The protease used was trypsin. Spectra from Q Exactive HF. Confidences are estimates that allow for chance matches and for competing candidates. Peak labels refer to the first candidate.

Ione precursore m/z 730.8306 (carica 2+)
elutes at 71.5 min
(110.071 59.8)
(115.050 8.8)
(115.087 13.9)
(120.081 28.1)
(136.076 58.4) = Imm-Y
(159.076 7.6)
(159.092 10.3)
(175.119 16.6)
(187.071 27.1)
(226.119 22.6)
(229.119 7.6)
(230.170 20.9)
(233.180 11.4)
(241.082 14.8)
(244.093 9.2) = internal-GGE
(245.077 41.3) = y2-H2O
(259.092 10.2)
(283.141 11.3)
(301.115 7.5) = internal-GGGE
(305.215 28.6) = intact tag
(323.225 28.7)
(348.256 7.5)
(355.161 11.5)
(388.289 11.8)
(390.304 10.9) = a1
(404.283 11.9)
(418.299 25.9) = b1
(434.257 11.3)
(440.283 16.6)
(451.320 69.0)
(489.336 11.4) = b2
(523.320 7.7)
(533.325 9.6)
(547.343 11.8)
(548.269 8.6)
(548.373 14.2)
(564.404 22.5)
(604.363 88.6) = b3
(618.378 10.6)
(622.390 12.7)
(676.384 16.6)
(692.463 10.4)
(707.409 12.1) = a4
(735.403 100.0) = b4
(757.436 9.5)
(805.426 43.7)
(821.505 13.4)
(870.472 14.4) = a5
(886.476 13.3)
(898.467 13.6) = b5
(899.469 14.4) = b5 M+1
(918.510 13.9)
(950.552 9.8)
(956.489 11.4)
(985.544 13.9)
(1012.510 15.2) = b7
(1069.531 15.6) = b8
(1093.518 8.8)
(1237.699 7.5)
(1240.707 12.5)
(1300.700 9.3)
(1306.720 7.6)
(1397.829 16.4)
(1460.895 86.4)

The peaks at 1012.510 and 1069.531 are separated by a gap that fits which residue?
A residue mass of 57.021, that of glycine (G), matches the observed gap of 57.021.

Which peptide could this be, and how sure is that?
[TMTpro]-LADMYGGGEED
Assignment confidence: high

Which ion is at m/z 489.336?
What appears at m/z 489.336 is b2, namely the first 2 residues (LA), charge 1+.

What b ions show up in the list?
b1, b2, b3, b4, b5, b7 and b8.

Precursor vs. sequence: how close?
The m/z should be 730.8304 in theory, so the error is +0.3 ppm.

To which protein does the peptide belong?
Cadherin-1 (Cdh1, Q9R0T4), residues 876 to 886 (other genes whose proteins hold it: 1).